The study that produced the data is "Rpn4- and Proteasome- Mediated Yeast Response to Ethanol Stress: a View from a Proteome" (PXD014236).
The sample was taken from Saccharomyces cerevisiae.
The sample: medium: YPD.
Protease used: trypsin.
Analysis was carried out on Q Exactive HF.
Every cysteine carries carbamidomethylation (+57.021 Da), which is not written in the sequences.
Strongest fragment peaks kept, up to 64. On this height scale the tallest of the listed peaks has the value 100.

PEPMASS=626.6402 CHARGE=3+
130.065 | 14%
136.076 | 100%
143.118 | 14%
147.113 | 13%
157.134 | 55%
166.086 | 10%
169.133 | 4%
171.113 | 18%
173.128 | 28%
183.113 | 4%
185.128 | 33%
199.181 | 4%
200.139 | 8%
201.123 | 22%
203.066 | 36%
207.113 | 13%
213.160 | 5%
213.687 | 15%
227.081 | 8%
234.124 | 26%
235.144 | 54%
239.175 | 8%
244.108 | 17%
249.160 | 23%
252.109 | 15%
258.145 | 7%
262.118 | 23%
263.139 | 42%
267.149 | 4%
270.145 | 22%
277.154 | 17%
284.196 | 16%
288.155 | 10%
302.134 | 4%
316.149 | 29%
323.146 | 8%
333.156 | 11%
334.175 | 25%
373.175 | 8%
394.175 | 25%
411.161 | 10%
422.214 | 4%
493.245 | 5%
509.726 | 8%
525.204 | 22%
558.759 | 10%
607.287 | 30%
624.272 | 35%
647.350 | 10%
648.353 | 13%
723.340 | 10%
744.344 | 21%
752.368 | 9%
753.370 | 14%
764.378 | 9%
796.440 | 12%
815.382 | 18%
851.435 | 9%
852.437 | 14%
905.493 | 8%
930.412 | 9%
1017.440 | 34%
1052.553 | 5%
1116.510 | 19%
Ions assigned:
- imm(Y), 136.076
- b2, 203.066
- y9, 1017.440
- y5, 607.287
- b3, 316.149
- y3, 394.175
- YVA internal, 334.175
- y6, 744.344
- y10, 1116.510
- y7, 815.382
- VAI internal, 284.196
- y1, 147.113
- SDAH internal, 411.161
- a3, 288.155
- y10^2+, 558.759
- y8, 930.412
- AHN internal, 323.146
- y4, 493.245
- AHNV internal, 422.214
- VSD internal, 302.134
First choice: SDIYVAIVSDAHNVCSK (prob. 99%)
Mods: only the fixed ones
Precursor mass error: -0.1 ppm
Explained intensity: 37%
Cleavages seen: 11 of 16
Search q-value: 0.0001
Protein match: Rab GDP-dissociation inhibitor (GDI1, P39958)
Position in protein: 341-357
Precursor neutral mass: 1876.899 Da